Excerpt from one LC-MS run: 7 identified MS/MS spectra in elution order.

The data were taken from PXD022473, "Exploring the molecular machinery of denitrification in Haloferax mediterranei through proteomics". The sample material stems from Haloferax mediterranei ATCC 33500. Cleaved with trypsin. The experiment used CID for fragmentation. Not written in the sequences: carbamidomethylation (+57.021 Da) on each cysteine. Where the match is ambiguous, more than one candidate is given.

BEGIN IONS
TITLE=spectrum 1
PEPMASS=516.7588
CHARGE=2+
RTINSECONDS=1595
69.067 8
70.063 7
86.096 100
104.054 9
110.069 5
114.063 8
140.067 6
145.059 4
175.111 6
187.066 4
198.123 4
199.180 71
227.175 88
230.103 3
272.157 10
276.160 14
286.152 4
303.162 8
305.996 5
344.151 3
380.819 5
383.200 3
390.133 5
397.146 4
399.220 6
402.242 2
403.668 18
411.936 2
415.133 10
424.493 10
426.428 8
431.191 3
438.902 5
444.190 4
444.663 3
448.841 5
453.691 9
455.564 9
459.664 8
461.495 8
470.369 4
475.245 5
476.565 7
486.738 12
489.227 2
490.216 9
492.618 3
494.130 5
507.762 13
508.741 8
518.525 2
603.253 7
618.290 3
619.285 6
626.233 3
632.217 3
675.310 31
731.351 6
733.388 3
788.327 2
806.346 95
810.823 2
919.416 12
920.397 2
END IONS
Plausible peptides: {"IIMGEDAQR": 0.95}
Modifications: none
Elemental formula: C42H73N13O15S
Monoisotopic mass: 1031.5070 Da
Mass error: -3.8 ppm
Order not shown by the fragments: E5-R9
Interpreted peaks: y5 = 618.29 | y6 = 675.31 | y7 = 806.35 | y8 = 919.42 | b2 = 227.18 | y2-17 = 286.15 | y7-18 = 788.33 | a2 = 199.18 | parent-18^2 = 507.76 | imm(L/I) = 86.10 | imm(M) = 104.05

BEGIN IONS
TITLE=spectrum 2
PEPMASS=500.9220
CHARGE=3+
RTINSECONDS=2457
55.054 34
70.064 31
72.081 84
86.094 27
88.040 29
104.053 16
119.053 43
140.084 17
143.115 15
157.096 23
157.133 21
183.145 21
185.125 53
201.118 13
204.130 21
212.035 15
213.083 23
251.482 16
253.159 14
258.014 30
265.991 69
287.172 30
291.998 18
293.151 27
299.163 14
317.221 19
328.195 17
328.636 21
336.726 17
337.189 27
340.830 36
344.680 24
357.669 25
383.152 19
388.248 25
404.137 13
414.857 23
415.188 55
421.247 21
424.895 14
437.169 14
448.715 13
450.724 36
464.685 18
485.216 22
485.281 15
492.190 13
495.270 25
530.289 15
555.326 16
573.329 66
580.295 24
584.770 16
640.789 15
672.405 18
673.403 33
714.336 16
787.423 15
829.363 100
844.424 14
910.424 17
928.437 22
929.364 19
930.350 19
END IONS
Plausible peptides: {"AIREDEDVANALGK": 0.90}
Modifications: none
Elemental formula: C62H105N19O24
Monoisotopic mass: 1499.7580 Da
Mass error: -9.2 ppm
Species: Haloferax mediterranei
Order not shown by the fragments: A1-I2, R3-D5, A9-N10, G13-K14
Interpreted peaks: y2 = 204.13 | y3 = 317.22 | y4 = 388.25 | y6 = 573.33 | y6^2 = 287.17 | y7 = 672.41 | y8 = 787.42 | b2 = 185.13 | b5^2 = 293.15 | b6 = 714.34 | b6^2 = 357.67 | b7 = 829.36 | b7^2 = 415.19 | b8 = 928.44 | y5-17 = 485.28 | y7-17^2 = 328.20 | b8-18 = 910.42 | a2 = 157.13 | imm(V) = 72.08 | imm(L/I) = 86.09 | imm(D) = 88.04

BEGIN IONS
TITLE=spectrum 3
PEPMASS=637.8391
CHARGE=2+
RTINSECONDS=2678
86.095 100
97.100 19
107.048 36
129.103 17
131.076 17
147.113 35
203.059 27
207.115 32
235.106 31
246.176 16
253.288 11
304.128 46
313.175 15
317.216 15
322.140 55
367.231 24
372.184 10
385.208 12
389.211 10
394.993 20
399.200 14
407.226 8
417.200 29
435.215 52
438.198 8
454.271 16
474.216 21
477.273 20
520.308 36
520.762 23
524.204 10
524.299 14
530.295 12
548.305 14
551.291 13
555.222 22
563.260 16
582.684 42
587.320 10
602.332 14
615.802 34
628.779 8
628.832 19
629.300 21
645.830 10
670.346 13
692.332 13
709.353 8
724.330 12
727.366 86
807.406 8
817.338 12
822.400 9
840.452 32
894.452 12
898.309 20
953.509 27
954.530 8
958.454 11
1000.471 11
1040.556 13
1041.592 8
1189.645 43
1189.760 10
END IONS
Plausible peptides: {"AYSLIGSEHGIK": 0.99}
Modifications: none
Elemental formula: C57H91N15O18
Monoisotopic mass: 1273.6667 Da
Mass error: -2.4 ppm
Species: Haloferax mediterranei
Order not shown by the fragments: S7-E8, G10-I11
Interpreted peaks: y1 = 147.11 | y3 = 317.22 | y4 = 454.27 | y6 = 670.35 | y7 = 727.37 | y8 = 840.45 | y9^2 = 477.27 | y10 = 1040.56 | y11^2 = 602.33 | b2 = 235.11 | b3 = 322.14 | b4 = 435.22 | b5 = 548.31 | b9 = 958.45 | y1-18 = 129.10 | y7-18 = 709.35 | b3-18 = 304.13 | b5-18 = 530.30 | b6-18 = 587.32 | a2 = 207.12 | a4 = 407.23 | a5 = 520.31 | parent-18^2 = 628.83 | imm(L/I) = 86.10

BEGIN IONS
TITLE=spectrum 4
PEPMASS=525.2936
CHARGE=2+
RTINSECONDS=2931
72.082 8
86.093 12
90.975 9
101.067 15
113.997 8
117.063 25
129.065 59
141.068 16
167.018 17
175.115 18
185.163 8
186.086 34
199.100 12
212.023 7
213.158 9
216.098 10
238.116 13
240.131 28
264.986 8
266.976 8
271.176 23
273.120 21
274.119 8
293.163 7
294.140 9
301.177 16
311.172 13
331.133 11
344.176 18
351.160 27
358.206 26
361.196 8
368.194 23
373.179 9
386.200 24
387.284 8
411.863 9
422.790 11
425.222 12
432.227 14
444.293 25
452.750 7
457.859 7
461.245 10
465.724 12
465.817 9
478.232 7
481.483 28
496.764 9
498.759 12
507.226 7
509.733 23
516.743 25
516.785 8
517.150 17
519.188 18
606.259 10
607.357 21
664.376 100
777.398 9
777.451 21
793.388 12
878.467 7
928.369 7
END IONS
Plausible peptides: {"GAGSLGYGVIR": 0.90}
Modifications: none
Elemental formula: C46H76N14O14
Monoisotopic mass: 1048.5665 Da
Mass error: +5.8 ppm
Order not shown by the fragments: G1-A2, G8-R11
Interpreted peaks: y4 = 444.29 | y5 = 607.36 | y6 = 664.38 | y7 = 777.45 | b2 = 129.07 | b3 = 186.09 | b4 = 273.12 | b5 = 386.20 | y2-17 = 271.18 | y9-17^2 = 452.75 | b5-18 = 368.19 | b6-18 = 425.22 | a5 = 358.21 | parent-17^2 = 516.79 | AGS internal = 216.10 | imm(V) = 72.08

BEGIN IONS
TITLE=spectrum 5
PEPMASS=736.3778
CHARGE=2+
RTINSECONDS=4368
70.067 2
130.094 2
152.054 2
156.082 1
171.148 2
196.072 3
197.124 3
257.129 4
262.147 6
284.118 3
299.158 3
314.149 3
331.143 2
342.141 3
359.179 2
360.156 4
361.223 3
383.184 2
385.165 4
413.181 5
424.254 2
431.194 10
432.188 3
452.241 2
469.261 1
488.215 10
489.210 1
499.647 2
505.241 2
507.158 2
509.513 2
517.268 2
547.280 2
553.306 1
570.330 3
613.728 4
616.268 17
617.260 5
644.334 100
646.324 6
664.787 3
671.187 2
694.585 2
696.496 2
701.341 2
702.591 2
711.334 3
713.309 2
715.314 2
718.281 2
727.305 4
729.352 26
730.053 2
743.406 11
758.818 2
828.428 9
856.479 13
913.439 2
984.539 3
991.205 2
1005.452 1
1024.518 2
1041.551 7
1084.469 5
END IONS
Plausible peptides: {"[Gln->pyro-Glu]-QFTAGQLVPGEVSR": 0.99}
Modifications: cyclisation to pyroglutamate on the N-terminus
Elemental formula: C65H102N18O21
Monoisotopic mass: 1470.7467 Da
Mass error: -3.8 ppm
Species: Haloferax mediterranei
Order not shown by the fragments: Q1-T3, G10-E11, S13-R14
Interpreted peaks: y2 = 262.15 | y3 = 361.22 | y5 = 547.28 | y6 = 644.33 | y7 = 743.41 | y8 = 856.48 | y9 = 984.54 | y10 = 1041.55 | b3 = 360.16 | b4 = 431.19 | b5 = 488.22 | b6 = 616.27 | b7 = 729.35 | b8 = 828.43 | b3-18 = 342.14 | b4-18 = 413.18 | b7-18 = 711.33 | imm(P) = 70.07

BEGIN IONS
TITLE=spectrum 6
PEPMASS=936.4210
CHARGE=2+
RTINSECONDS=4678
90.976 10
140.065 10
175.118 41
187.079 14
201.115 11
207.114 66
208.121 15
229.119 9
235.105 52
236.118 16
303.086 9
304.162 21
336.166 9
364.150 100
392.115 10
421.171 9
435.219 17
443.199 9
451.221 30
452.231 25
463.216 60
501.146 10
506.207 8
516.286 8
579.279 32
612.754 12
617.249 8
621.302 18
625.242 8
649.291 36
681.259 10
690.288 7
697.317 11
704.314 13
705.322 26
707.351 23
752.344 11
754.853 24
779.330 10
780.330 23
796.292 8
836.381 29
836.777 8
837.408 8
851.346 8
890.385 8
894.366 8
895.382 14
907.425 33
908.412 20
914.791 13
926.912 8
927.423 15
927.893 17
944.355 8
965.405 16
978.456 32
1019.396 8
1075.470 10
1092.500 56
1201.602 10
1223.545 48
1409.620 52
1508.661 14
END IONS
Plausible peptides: {"AYEVWMNAAEQQFER": 0.99}
Modifications: none
Elemental formula: C83H118N22O26S
Monoisotopic mass: 1870.8308 Da
Mass error: -1.8 ppm
Species: Haloferax mediterranei
Order not shown by the fragments: A1-Y2
Interpreted peaks: y1 = 175.12 | y2 = 304.16 | y3 = 451.22 | y4 = 579.28 | y5 = 707.35 | y6 = 836.38 | y7 = 907.43 | y8 = 978.46 | y9 = 1092.50 | y10 = 1223.55 | y11 = 1409.62 | y11^2 = 705.32 | y12 = 1508.66 | y12^2 = 754.85 | b2 = 235.11 | b3 = 364.15 | b4 = 463.22 | b5 = 649.29 | b6 = 780.33 | b7 = 894.37 | b8 = 965.41 | y7-17 = 890.39 | y9-17 = 1075.47 | a2 = 207.11 | a4 = 435.22 | a5 = 621.30 | a6 = 752.34 | parent-18^2 = 927.42 | parent-17^2 = 927.89 | EV internal = 229.12

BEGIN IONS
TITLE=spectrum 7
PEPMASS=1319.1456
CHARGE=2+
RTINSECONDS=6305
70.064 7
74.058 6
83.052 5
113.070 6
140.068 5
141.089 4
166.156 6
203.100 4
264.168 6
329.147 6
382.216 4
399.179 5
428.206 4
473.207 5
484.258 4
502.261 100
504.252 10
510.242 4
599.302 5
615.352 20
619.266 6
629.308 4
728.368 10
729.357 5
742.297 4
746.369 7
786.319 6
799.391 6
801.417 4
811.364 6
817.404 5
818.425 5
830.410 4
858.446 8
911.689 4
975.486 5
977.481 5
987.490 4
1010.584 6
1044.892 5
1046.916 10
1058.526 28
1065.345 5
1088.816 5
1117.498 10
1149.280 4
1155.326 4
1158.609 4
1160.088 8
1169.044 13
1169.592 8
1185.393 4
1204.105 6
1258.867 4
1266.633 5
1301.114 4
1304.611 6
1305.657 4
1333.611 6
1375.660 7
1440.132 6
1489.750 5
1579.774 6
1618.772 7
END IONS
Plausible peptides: {"TEAPLSFATTENAFVAEGWIPTER": 0.99}
Modifications: none
Elemental formula: C119H177N29O39
Monoisotopic mass: 2636.2758 Da
Mass error: +0.3 ppm
Species: Haloferax mediterranei
Order not shown by the fragments: T1-E2, A3-S6, N12-A13, F14-V15, P21-R24
Interpreted peaks: y4 = 502.26 | y5 = 615.35 | y6 = 801.42 | y7 = 858.45 | y8 = 987.49 | y9 = 1058.53 | y13 = 1489.75 | y14 = 1618.77 | y22^2 = 1204.11 | b6 = 599.30 | b7 = 746.37 | b8 = 817.40 | b13 = 1333.61 | b15 = 1579.77 | y4-18 = 484.26 | y21-17^2 = 1160.09 | b7-18 = 728.37 | b8-18 = 799.39 | a2 = 203.10 | imm(P) = 70.06